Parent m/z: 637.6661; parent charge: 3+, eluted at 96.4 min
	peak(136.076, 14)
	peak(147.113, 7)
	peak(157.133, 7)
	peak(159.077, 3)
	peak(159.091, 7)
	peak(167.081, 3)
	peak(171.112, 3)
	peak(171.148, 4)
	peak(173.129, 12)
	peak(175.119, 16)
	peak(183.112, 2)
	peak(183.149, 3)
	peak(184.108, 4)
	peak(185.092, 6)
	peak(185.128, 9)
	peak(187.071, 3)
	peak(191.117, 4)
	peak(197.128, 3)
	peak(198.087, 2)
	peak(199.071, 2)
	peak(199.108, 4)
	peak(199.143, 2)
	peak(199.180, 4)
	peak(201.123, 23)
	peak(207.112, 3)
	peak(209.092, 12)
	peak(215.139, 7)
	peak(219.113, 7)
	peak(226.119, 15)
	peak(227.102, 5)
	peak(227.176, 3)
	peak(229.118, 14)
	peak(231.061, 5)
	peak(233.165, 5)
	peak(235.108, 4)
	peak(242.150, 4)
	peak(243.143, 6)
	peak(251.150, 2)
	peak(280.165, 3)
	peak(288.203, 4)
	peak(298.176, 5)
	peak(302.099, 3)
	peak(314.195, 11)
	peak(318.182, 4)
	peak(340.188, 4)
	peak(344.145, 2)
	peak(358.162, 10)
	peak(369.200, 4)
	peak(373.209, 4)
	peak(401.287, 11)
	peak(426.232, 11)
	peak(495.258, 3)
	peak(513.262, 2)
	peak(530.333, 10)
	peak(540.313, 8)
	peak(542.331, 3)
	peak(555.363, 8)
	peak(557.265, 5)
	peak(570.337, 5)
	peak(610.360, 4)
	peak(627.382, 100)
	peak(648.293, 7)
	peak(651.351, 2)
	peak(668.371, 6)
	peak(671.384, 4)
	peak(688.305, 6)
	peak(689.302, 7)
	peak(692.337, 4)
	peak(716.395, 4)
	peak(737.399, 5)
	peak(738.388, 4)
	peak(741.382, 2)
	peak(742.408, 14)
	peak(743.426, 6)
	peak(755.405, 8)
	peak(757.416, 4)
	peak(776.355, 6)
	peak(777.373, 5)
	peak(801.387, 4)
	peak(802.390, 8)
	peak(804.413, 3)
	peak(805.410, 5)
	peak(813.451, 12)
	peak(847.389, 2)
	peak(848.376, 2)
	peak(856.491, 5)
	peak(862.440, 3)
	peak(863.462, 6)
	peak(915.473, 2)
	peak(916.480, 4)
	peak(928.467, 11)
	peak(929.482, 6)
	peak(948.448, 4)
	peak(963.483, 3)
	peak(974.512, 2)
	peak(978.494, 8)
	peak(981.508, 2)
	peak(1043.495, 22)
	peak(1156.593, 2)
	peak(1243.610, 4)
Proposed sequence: NKPSLQSLDDADPELLR, secure
Formula: C81H135N23O30 | Calculated mass: 1909.9745 Da | Precursor error: +1.0 ppm | Order not shown by the fragments: N1-K2, P3-L5
Peak annotations: {"627.382": "y5", "201.123": "internal SL", "1043.495": "y9", "175.119": "y1", "226.119": "b2-NH3", "229.118": "internal LD", "742.408": "y6", "209.092": "internal PE-H2O", "813.451": "y7", "173.129": "internal SL-CO", "426.232": "b8-NH3²⁺", "928.467": "y8", "401.287": "y3", "314.195": "y5²⁺", "530.333": "y4", "540.313": "b5", "755.405": "b7", "668.371": "b6", "185.092": "internal PS", "243.143": "b2", "227.102": "internal PE", "298.176": "internal PSL", "737.399": "b7-H2O", "231.061": "internal DD", "340.188": "internal PEL", "199.180": "internal LL-CO", "738.388": "b7-NH3", "288.203": "y2", "369.200": "b7-H2O²⁺", "242.150": "internal LQ", "610.360": "y5-NH3", "199.108": "internal PE-CO", "1243.610": "y11", "280.165": "internal PSL-H2O", "167.081": "internal PS-H2O", "159.077": "internal DA-CO", "187.071": "internal DA", "302.099": "internal DDA", "227.176": "internal LL", "183.112": "internal SL-H2O", "651.351": "b6-NH3", "344.145": "internal LDD", "1156.593": "y10"}

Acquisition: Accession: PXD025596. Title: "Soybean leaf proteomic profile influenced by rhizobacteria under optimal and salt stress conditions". The sample originates from Glycine max. Experimental condition: material: leaf; setting: growth chamber, vermiculite; time: 28 days after planting. The proteins were cleaved with trypsin. Instrument used: Q Exactive HF.